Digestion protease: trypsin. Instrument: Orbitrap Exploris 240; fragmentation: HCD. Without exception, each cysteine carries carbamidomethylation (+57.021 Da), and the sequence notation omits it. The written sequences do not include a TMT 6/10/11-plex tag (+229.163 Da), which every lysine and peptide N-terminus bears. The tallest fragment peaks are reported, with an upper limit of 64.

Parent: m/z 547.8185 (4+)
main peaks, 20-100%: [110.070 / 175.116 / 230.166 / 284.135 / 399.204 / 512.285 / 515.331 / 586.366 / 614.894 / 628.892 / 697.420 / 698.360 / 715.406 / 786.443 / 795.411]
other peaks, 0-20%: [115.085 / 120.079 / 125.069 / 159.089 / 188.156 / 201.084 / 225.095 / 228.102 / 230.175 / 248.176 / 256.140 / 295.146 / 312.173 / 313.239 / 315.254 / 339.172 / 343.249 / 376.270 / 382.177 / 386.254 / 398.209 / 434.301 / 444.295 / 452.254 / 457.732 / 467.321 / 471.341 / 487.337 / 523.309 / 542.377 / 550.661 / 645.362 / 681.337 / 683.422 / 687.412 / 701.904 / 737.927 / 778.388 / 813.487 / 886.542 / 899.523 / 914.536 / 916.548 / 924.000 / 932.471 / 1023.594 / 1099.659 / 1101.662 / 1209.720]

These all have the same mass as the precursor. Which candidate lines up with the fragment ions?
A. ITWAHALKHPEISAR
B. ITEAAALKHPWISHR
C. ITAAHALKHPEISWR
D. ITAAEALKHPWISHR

The peptide is ITAAEALKHPWISHR (D).

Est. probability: 99%
Ion assignments:
175.116,y1
312.173,y2
399.204,y3
512.285,y4
698.360,y5
795.411,y6
398.209,y6(2+)
932.471,y7
645.362,y8(2+)
701.904,y9(2+)
343.249,b1
444.295,b2
515.331,b3
586.366,b4
715.406,b5
786.443,b6
899.523,b7
628.892,b8(2+)
697.420,b9(2+)
295.146,y2-NH3
382.177,y3-NH3
681.337,y5-NH3
778.388,y6-NH3
457.732,y7-H2O(2+)
315.254,a1
487.337,a3
687.412,a5
201.084,internal AE
225.095,internal SH
256.140,internal PW-CO
284.135,internal PW
471.341,internal LK
542.377,internal ALK
110.070,imm. H
159.089,imm. W
230.166,intact tag